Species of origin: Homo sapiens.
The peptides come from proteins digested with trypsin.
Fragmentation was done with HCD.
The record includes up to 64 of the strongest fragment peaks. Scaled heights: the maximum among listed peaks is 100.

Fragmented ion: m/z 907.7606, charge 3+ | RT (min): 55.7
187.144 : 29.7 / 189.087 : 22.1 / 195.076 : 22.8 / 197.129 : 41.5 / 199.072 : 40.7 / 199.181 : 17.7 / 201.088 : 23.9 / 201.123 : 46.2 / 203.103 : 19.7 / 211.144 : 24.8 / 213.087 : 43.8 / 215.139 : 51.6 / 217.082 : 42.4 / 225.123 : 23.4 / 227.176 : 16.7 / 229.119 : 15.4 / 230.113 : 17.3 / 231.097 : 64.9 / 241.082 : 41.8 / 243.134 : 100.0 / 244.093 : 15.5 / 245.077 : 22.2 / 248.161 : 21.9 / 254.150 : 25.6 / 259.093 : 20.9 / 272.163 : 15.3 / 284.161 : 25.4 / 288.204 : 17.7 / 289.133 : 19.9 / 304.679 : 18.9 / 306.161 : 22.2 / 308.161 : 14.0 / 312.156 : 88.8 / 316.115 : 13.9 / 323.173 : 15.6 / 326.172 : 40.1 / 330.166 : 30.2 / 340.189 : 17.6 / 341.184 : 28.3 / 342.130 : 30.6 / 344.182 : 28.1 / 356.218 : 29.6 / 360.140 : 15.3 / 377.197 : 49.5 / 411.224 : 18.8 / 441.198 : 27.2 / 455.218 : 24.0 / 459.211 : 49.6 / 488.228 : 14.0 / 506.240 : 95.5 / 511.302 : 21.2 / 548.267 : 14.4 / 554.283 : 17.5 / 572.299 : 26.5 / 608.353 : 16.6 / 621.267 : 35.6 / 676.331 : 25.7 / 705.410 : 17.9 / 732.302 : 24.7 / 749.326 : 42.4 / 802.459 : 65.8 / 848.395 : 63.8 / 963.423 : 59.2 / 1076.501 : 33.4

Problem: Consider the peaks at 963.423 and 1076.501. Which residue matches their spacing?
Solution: The distance between the peaks is 113.078, which fits the residue mass of leucine or isoleucine (L/I), 113.084.

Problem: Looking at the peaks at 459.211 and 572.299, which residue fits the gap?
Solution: Subtraction gives 113.088, which matches the residue mass of leucine or isoleucine (L/I) (113.084).

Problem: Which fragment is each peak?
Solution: a2 189.087; b2-H2O 199.072; b2 217.082; y2-NH3 289.133; y2 306.161; b3-H2O 312.156; int(DEA) 316.115; int(TLE-H2O) 326.172; b3 330.166; int(ETE-H2O) 342.130; int(TLE) 344.182; int(LEL) 356.218; int(ETE) 360.140; y3 377.197; b4-H2O 441.198; b4 459.211; y4-H2O 488.228; y4 506.240; b5-H2O 554.283; b5 572.299; y5 621.267; y6-NH3 732.302; y6 749.326; y7 848.395; y8 963.423; y9 1076.501

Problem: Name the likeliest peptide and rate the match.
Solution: DTLELIETELTEEELDVQDEAMR
Posterior probability: 99%

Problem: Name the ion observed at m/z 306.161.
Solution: It is y2 at m/z 306.161: the last 2 residues (MR), charge 1+.

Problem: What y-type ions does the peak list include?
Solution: y2, y3, y4, y5, y6, y7, y8 and y9.

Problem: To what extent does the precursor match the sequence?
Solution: Calculation gives m/z 907.7601, hence an error of +0.5 ppm.